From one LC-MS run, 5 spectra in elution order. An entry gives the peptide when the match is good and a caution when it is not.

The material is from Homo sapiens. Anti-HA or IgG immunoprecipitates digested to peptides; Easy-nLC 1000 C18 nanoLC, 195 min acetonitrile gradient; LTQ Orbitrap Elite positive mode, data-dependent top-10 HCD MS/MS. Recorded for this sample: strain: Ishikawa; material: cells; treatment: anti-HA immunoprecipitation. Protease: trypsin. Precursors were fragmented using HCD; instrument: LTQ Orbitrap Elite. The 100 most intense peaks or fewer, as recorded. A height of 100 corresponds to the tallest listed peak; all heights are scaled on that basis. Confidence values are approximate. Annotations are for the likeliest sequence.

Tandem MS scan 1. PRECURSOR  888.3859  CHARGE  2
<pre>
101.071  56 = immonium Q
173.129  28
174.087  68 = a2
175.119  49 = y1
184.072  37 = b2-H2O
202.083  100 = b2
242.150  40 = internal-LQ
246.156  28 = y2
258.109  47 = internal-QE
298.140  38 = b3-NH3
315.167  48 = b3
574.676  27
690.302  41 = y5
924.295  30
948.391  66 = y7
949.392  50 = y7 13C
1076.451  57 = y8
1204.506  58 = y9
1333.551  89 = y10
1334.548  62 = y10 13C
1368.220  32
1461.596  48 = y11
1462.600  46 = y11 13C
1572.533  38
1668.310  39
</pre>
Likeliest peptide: NSLQEQQEEEEE[Carbamidomethyl]AR
Reliability: 0.25
Not ruled out: NSLQEQQEEE[Carbamidomethyl]EEAR - 0.25; NSLQEQQEEEE[Carbamidomethyl]EAR - 0.25
The peaks do not settle the modification site.

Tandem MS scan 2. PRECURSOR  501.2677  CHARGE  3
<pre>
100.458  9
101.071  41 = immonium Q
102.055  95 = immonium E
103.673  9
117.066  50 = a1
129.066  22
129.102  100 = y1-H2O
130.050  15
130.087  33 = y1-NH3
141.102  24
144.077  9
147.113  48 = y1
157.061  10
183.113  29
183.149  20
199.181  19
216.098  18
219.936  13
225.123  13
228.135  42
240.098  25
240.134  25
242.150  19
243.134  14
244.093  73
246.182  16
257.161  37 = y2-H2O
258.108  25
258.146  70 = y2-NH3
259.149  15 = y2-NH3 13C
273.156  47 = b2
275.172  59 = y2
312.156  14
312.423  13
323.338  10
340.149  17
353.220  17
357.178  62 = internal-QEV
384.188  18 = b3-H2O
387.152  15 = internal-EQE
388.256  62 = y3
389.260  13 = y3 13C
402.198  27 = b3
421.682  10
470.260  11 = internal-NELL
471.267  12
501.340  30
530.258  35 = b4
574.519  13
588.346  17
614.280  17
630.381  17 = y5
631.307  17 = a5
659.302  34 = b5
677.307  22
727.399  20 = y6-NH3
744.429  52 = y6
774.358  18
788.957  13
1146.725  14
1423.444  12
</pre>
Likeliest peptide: [Carbamidomethyl]-SKEQEVNELLQK
Reliability: 0.70
Not ruled out: none close

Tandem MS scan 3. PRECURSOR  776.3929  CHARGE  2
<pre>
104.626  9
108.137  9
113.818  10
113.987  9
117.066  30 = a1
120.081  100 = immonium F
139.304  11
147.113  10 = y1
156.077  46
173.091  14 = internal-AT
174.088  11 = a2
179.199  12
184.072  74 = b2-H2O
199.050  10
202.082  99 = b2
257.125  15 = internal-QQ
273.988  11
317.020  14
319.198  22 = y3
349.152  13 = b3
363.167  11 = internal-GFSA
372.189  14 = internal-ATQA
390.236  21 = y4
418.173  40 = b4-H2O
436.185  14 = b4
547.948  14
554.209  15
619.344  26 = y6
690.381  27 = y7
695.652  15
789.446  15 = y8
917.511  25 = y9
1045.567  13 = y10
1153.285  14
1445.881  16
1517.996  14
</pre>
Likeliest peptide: [Carbamidomethyl]-SGFSAQQVATQATAK
Reliability: 0.75
Not ruled out: none close

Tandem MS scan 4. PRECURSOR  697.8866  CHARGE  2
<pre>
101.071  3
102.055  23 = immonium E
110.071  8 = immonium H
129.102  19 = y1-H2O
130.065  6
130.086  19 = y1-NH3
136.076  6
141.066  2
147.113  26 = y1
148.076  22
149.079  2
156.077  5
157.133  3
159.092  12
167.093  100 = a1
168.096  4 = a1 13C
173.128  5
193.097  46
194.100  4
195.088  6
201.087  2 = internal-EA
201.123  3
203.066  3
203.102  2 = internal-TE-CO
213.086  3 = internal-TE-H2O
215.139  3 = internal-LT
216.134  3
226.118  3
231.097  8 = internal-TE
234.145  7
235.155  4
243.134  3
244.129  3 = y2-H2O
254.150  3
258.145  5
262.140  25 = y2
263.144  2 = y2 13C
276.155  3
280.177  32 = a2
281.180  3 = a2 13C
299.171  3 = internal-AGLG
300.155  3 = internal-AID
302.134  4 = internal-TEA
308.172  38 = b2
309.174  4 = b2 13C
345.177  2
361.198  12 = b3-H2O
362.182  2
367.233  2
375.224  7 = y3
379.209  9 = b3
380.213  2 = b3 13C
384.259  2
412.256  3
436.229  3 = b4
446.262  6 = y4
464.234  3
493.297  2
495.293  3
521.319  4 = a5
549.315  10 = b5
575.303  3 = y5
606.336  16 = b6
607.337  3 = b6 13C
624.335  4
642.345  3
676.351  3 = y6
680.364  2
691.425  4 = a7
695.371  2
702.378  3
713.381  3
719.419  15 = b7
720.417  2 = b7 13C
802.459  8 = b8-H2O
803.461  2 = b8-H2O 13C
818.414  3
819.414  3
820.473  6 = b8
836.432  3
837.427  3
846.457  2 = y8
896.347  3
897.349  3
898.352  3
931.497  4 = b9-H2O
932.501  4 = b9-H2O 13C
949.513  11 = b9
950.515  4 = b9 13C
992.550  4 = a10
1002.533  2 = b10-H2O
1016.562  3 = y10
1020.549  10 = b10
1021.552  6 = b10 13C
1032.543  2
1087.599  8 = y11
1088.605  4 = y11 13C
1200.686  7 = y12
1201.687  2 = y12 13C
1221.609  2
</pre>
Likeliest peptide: H[Carbamidomethyl]LAGLGLTEAIDK
Reliability: 0.60
Not ruled out: [Carbamidomethyl]-HLAGLGLTEAIDK - 0.30
The peaks do not settle the modification site.

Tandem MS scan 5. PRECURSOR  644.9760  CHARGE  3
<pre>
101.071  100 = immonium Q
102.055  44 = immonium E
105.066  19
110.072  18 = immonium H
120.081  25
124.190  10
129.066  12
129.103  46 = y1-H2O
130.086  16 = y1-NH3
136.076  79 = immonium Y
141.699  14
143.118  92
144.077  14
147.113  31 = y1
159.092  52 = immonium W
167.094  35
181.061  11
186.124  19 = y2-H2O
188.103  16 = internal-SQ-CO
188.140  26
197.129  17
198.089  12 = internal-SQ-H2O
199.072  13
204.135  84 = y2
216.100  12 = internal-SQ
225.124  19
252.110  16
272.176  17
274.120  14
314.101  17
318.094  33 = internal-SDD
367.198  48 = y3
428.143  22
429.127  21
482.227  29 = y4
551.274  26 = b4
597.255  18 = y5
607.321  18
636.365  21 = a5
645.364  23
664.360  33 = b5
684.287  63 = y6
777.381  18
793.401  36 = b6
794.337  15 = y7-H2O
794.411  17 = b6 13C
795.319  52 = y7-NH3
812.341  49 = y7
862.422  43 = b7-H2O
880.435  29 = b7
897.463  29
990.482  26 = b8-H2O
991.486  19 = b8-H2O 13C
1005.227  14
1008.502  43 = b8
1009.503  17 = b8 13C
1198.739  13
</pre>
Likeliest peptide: [Carbamidomethyl]-WLHGLESQIQSDDYGK
Reliability: 0.65
Not ruled out: WLH[Carbamidomethyl]GLESQIQSDDYGK - 0.10
The peaks do not settle the modification site.